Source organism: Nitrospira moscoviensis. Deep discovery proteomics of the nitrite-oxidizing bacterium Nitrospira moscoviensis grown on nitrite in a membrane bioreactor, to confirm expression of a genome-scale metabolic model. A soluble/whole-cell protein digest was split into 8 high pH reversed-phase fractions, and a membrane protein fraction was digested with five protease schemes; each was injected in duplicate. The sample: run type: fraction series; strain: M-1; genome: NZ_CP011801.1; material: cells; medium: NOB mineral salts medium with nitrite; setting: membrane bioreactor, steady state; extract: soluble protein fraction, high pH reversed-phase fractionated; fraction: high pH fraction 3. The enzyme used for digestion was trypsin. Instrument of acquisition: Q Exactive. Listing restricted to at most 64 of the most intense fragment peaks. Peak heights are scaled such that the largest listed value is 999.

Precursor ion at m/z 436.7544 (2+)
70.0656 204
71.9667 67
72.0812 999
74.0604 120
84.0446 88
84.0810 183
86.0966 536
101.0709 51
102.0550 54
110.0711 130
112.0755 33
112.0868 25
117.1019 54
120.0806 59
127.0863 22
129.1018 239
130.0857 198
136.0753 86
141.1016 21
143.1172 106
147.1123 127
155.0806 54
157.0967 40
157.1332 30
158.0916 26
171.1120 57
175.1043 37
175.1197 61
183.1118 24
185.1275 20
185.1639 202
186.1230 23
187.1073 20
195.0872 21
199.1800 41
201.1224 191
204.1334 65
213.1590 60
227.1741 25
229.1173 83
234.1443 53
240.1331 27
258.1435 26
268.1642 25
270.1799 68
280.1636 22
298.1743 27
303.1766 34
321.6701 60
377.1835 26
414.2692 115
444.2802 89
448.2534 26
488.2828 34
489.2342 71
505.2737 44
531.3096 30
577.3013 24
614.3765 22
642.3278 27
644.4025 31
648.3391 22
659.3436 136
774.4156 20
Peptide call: VELSPLSK
Confidence: 98%
Lower-ranked matches: none
PTMs: none; Theoretical neutral mass: 871.5015 Da; Precursor error: -8.3 ppm; Cleavages seen: 5 of 7; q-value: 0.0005; Protein's organism: Nitrospira moscoviensis; Measured neutral mass: 871.494 Da; Residues whose order the peaks leave open: V1-E2, P5-L6
Peak labels:
70.07	imm(P)
72.08	imm(V)
84.04	imm(E-18)
84.08	imm(K-17)
86.10	imm(L/I)
102.06	imm(E)
129.10	y1-18
130.09	y1-17
147.11	y1
201.12	a2
229.12	b2
234.14	y2
280.16	internal-LSP-18
298.17	internal-LSP
444.28	y4
531.31	y5